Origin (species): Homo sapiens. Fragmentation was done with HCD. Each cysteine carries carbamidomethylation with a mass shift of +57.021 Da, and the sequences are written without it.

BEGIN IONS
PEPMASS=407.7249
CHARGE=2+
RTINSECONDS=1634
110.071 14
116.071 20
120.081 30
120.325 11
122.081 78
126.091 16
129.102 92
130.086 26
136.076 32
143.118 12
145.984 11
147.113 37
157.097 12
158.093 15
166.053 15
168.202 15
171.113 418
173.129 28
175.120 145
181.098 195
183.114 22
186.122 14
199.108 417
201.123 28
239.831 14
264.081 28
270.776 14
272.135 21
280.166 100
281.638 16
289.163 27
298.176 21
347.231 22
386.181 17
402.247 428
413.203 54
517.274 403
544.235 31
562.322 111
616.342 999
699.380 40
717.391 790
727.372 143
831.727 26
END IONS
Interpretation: PTVDLNR (0.99)
Modified residues: none | Formula: C34H59N11O12 | Error: +1.0 ppm | Share of listed intensity explained: 83% | Protein match: Keratin, type I cuticular Ha1 (KRT31, Q15323) | Position in protein: 217-223
Peak labels: 616.34 [y5], 717.39 [y6], 402.25 [y3], 171.11 [a2], 199.11 [b2], 517.27 [y4], 181.10 [b2-H2O], 175.12 [y1], 280.17 [b3-H2O], 413.20 [b4], 699.38 [y6-H2O], 201.12 [TV internal], 173.13 [TV-CO internal], 289.16 [y2], 183.11 [TV-H2O internal], 298.18 [b3], 272.14 [y2-NH3], 158.09 [y1-NH3]